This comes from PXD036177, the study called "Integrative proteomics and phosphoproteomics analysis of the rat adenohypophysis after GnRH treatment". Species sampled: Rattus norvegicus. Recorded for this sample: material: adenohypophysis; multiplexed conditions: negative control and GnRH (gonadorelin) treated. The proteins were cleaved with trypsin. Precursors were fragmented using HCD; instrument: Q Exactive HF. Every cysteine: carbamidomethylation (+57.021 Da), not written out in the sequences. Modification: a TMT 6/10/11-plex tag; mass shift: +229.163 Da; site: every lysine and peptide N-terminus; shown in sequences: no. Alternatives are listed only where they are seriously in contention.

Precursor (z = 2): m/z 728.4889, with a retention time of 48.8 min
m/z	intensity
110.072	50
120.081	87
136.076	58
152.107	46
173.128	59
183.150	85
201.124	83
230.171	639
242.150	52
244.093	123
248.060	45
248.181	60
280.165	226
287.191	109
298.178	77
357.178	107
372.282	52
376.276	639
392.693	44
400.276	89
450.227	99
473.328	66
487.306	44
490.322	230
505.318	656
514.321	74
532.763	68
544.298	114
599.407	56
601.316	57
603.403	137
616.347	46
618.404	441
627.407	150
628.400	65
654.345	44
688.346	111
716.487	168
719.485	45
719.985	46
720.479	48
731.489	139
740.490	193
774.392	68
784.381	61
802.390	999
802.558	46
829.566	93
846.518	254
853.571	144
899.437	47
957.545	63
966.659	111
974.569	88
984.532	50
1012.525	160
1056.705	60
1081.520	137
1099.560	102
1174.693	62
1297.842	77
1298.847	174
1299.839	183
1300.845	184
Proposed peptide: GLGGLILINK
Conf.: 0.99
Modified residues: only the fixed ones
Elemental formula: C62[13C]8H124N14[15N]2O16
Calculated monoisotopic mass: 1454.9590 Da
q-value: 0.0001
Source protein: Isoaspartyl peptidase/L-asparaginase (Asrgl1, Q8VI04)
Residues: 284-293
Neutral mass: 1454.963 Da
Order taken from the database: none
Peak assignments: [(376.276, "y1"), (490.322, "y2"), (603.403, "y3"), (716.487, "y4"), (829.566, "y5"), (1056.705, "y8"), (287.191, "b1"), (400.276, "b2"), (514.321, "b4"), (627.407, "b5"), (740.490, "b6"), (853.571, "b7"), (966.659, "b8"), (372.282, "a2"), (599.407, "a5"), (719.485, "p-H2O^2+"), (719.985, "p-NH3^2+"), (230.171, "cleaved tag")]
Likely also present: AQDGSNPLSLQDLIEK, 3+, precursor 729.41. Ions: y2 505.318, b3 544.298, b4 601.316, y3 618.404, b5 688.346, y4 731.489, b6 802.390, y5 846.518, y6 974.569, b8 1012.525, b9 1099.560, y8 1174.693